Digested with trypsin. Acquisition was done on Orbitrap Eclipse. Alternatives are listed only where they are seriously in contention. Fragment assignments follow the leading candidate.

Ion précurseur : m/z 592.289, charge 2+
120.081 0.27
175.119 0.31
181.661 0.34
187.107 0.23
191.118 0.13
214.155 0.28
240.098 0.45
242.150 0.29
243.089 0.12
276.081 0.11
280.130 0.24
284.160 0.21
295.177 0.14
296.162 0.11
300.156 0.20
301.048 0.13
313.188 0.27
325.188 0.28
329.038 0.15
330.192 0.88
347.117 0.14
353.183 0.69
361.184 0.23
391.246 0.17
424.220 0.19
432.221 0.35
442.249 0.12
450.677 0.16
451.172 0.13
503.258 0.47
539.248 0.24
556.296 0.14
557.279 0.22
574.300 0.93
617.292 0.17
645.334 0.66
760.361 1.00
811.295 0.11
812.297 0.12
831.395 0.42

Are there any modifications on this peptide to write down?
Yes. On the peptide: cyclisation to pyroglutamate on the N-terminus.

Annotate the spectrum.
- y1 +R, 175.12
- y3 +AD, 361.18
- y4 +A, 432.22
- y5 +A, 503.26
- y6 +A, 574.30
- y7 +A, 645.33
- y8 +D, 760.36
- y9 +A, 831.40
- b2 +[-17.0265]-QQ, 240.10
- b3 +L, 353.18
- b4 +A, 424.22
- b5 +D, 539.25
- a3, 325.19
- int QL-CO, 214.16
- int QL, 242.15
- int LAD, 300.16
- int QLA, 313.19

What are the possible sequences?
* [-17.0265]-QQLADAAAAADR (prob. 0.99)

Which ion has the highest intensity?
m/z 760.361 is y8: the last 8 residues (DAAAAADR), charge 1+.